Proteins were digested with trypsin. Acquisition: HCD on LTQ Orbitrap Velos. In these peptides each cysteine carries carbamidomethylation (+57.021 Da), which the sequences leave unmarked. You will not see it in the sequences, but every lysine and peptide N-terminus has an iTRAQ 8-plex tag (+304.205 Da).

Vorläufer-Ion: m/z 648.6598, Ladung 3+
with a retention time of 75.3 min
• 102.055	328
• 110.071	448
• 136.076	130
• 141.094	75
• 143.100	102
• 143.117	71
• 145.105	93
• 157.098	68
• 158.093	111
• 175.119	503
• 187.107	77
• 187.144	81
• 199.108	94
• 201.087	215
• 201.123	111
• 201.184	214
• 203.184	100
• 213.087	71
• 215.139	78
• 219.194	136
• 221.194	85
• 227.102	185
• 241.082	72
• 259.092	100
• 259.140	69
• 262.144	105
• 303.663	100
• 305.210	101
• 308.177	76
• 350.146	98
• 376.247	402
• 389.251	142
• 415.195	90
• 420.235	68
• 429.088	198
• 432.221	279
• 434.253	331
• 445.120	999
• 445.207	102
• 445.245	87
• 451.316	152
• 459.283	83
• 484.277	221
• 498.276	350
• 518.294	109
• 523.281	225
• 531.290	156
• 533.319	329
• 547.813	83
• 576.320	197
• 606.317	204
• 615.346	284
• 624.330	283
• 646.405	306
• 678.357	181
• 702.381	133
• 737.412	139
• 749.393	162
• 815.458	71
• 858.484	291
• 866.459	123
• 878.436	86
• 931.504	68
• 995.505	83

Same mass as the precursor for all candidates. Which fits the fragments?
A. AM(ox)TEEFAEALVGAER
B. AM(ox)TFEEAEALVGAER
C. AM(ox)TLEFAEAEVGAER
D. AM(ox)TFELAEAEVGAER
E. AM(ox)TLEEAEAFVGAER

Candidate E. The counts of b and y ions that match are 6 for A, 6 for B, 8 for C, 6 for D and 12 for E.

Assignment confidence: 99%
Labelled peaks: 102.055 (imm E); 158.093 (y1-NH3); 175.119 (y1); 305.210 (intact tag); 376.247 (b1); 415.195 (y4-NH3); 432.221 (y4); 459.283 (b2-CH4SO); 523.281 (b2); 531.290 (y5); 606.317 (b3-H2O); 624.330 (b3); 678.357 (y6); 737.412 (b4); 749.393 (y7); 866.459 (b5); 878.436 (y8); 931.504 (b6-CH4SO); 995.505 (b6)